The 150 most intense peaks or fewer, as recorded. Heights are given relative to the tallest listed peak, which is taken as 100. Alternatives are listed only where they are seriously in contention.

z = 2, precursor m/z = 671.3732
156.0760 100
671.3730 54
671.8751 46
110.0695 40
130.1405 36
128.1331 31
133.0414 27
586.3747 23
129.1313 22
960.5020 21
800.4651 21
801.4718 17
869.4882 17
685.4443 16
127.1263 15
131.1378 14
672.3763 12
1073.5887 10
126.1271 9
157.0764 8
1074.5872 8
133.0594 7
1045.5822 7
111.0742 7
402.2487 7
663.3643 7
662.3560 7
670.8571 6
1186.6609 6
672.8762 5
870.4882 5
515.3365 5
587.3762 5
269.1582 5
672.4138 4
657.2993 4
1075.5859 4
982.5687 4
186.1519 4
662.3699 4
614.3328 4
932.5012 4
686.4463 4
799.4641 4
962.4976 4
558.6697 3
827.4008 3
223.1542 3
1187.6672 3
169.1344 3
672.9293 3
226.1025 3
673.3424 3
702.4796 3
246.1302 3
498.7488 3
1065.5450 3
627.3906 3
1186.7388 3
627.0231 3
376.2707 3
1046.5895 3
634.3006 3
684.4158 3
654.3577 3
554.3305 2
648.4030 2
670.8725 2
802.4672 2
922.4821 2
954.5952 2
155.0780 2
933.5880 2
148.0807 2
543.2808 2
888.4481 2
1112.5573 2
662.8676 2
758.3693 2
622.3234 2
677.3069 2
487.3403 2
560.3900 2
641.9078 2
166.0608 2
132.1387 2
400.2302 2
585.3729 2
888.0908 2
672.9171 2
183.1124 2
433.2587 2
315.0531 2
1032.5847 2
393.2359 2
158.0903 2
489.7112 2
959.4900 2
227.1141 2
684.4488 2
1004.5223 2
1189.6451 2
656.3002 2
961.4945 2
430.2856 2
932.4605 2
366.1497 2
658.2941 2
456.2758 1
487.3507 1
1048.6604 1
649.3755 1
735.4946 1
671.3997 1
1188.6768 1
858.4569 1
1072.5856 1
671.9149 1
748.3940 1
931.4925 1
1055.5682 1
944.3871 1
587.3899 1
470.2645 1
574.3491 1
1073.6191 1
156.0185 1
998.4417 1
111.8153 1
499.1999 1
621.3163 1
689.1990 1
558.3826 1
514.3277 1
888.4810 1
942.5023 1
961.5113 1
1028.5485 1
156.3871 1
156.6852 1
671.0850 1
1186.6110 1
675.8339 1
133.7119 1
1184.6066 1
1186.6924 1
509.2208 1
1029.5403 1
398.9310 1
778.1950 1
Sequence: (tmt)-TAIAVDC(cam)ILH
Confidence in the match: very strong
Monoisotopic mass: 1340.7325 Da; Precursor mass error: -0.5 ppm; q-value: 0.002; Peptide ends: one end was not made by the enzyme
Annotated peaks:
m/z 110.0695: imm H
m/z 111.0742: imm H M+1
m/z 126.1271: tag reporter
m/z 127.1263: tag reporter
m/z 128.1331: tag reporter
m/z 129.1313: tag reporter
m/z 130.1405: tag reporter
m/z 131.1378: tag reporter
m/z 133.0414: imm C(cam)
m/z 156.0760: y_1
m/z 269.1582: y_2
m/z 402.2487: b_2
m/z 487.3403: a_3
m/z 515.3365: b_3
m/z 558.3826: a_4
m/z 586.3747: b_4
m/z 587.3762: b_4 M+1
m/z 657.2993: y_5
m/z 662.3699: precursor-H2O++
m/z 662.8676: precursor-H2O++ M+1
m/z 671.3730: precursor++
m/z 671.8751: precursor++ M+1
m/z 672.3763: precursor++ M+2
m/z 672.8762: precursor++ M+3
m/z 685.4443: b_5
m/z 686.4463: b_5 M+1
m/z 800.4651: b_6
m/z 801.4718: b_6 M+1
m/z 827.4008: y_7
m/z 922.4821: y_8-H2O
m/z 932.5012: a_7
m/z 942.5023: b_7-H2O
m/z 960.5020: b_7
m/z 961.5113: b_7 M+1
m/z 1045.5822: a_8
m/z 1046.5895: a_8 M+1
m/z 1055.5682: b_8-H2O
m/z 1073.5887: b_8
m/z 1074.5872: b_8 M+1
m/z 1075.5859: b_8 M+2
m/z 1186.6609: b_9
m/z 1187.6672: b_9 M+1
m/z 1188.6768: b_9 M+2

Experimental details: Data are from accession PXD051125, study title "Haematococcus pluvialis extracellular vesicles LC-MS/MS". Sample conditions: organism: Haematococcus pluvialis; material: extracellular vesicles from culture medium; treatment: high light (350 µmol/m2/s) and sodium acetate (45 mM) stress; extract: exosome protein extraction kit, tryptic peptides; method: TMT labelling, HPLC fractionation, LC-MS/MS. Cleavage enzyme: trypsin.